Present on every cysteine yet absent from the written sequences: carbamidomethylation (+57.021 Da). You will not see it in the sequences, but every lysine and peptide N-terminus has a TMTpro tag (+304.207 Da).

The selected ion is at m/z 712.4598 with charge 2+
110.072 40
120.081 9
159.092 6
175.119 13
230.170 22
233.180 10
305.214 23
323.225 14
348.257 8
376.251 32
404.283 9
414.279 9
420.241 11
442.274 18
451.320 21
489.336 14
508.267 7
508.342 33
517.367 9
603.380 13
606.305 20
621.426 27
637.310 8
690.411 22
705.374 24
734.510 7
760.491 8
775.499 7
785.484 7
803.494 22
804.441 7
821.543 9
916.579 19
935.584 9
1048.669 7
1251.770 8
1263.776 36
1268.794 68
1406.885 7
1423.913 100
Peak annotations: 451.32 (y1), 508.34 (y2), 621.43 (y3), 734.51 (y4), 821.54 (y5), 935.58 (y6), 1048.67 (y7), 376.25 (b1), 489.34 (b2), 603.38 (b3), 690.41 (b4), 803.49 (b5), 916.58 (b6), 785.48 (b5-18), 348.26 (a1), 775.50 (a5), 1423.91 (p), 305.21 (cleaved tag)
Possible sequences: {"ALNSILGK": "99%"}
Calculated monoisotopic mass: 1422.9055 Da
Precursor mass error: -0.3 ppm
Explained intensity: 51%
Backbone bonds with an ion: 7 of 7
From protein: SHC-transforming protein 1 (SHC1, A0A9F2RD15)
Residues: 224-231
Order not fixed by the main ion series: none

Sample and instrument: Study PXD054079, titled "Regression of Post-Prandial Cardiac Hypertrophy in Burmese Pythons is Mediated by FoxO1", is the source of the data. The biological source of the sample is Python bivittatus. Conditions of this sample: material: heart ventricle tissue; mixed: pooled feeding timepoints (TMT multiplex). The proteins were cleaved with trypsin. Tandem mass spectra were obtained on Q Exactive HF-X. Fragment peaks have been charge-reduced to 1+ wherever their charge could be determined.